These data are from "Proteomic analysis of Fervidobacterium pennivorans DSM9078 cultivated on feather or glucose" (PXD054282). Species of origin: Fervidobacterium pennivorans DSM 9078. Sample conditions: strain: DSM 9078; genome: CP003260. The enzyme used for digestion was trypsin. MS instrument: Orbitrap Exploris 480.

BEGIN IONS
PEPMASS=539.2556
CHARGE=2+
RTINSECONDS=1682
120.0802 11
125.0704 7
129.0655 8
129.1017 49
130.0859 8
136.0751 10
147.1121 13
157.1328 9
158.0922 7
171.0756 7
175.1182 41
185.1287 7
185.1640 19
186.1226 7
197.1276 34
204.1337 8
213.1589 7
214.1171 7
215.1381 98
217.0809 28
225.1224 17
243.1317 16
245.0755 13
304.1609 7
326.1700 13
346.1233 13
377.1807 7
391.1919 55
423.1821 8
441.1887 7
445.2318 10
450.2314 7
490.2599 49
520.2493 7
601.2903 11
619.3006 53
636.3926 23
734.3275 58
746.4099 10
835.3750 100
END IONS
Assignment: ELTDEVSER
P(correct): 0.99
Modifications: none
Elemental formula: C43H72N12O20
Precursor error: -1.8 ppm
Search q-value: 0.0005
Taxon: Fervidobacterium pennivorans
Observed mass: 1076.497 Da
Peak identities:
ion	m/z
y1 +R	175.1182
y2 +E	304.1609
y3 +S	391.1919
y4 +V	490.2599
y5 +E	619.3006
y6 +D	734.3275
y7 +T	835.3750
b2 +EL	243.1317
y1-NH3	158.0922
y5-H2O	601.2903
b2-H2O	225.1224
b3-H2O	326.1700
a2	215.1381
int(TD)	217.0809
int(DE)	245.0755
int(TDE)	346.1233